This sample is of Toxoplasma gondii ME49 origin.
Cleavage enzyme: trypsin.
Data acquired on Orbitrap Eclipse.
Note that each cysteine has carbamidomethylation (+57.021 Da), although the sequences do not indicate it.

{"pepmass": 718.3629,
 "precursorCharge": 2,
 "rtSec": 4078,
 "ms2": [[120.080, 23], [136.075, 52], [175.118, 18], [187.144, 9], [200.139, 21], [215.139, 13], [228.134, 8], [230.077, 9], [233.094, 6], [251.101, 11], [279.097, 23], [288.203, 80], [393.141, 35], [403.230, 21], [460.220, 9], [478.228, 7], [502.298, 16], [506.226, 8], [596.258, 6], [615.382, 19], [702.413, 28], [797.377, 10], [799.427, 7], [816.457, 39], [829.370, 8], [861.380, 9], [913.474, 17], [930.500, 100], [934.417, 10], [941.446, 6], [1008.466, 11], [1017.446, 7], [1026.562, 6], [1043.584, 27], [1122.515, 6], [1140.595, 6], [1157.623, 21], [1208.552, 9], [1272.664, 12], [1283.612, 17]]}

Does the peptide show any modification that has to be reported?
No, none.

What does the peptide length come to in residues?
Number of residues: 12.

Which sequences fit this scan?
#1 YDNLNNSLVDLR | 99%

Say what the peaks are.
[(136.075, "immonium Y"), (175.118, "y1"), (200.139, "NL-28 internal"), (228.134, "NL internal"), (230.077, "DN internal"), (251.101, "a2"), (279.097, "b2"), (288.203, "y2"), (393.141, "b3"), (403.230, "y3"), (478.228, "a4"), (502.298, "y4"), (506.226, "b4"), (615.382, "y5"), (702.413, "y6"), (799.427, "y7-17"), (816.457, "y7"), (913.474, "y8-17"), (930.500, "y8"), (934.417, "b8"), (1026.562, "y9-17"), (1043.584, "y9"), (1140.595, "y10-17"), (1157.623, "y10"), (1272.664, "y11")]